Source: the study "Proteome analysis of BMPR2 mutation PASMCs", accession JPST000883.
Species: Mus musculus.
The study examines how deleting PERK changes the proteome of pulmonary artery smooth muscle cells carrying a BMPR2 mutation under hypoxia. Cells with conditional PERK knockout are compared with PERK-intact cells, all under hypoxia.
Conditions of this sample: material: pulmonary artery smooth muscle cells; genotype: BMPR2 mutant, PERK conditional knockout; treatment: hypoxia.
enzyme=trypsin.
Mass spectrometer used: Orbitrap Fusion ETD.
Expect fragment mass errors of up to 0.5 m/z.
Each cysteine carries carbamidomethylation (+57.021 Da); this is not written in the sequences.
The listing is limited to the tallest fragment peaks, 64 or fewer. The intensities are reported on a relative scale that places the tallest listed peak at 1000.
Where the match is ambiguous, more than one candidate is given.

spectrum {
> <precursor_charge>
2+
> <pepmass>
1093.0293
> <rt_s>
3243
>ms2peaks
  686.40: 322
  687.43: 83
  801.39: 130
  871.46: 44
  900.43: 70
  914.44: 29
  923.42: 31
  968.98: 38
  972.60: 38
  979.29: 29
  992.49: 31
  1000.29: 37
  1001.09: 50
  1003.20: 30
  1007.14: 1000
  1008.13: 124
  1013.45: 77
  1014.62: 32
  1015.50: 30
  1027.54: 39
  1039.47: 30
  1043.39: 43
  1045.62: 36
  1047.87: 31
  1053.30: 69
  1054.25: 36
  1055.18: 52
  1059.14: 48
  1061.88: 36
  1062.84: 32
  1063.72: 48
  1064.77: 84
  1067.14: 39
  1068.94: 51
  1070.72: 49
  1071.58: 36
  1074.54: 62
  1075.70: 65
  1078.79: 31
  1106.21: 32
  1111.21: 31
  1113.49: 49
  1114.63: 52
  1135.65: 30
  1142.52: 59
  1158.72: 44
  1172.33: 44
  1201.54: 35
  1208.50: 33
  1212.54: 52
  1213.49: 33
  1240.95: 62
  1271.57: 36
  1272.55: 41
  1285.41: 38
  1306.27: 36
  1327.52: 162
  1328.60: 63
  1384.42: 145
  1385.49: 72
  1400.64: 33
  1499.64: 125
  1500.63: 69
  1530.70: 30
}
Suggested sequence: KM[Oxidation]RNQPSNVTLSSGFM[Oxidation]AER [strong]
Modifications: oxidation on M2 and oxidation on M16
Chemical formula: C89H149N29O31S2
Calculated mass: 2184.0416 Da
Precursor mass error: +1.1 ppm
Explained intensity: 15%
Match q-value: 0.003
Protein match: Processing of 1, ribonuclease P/MRP family, (S. cerevisiae) (Pop1, Q8K205)
Residues: 12-30
Observed mass: 2184.044 Da
Residues the ladder does not order: K1-S7, S12-R19
Interpreted peaks:
| m/z | ion |
|---|---|
| 900.43 | y8 |
| 972.60 | b8 |
| 1013.45 | y9 |
| 1014.62 | y9 isotope |
| 1114.63 | y10 |
| 1327.52 | y12 |
| 1328.60 | y12 isotope |
| 1499.64 | b14-NH3 |
| 1500.63 | b14-NH3 isotope |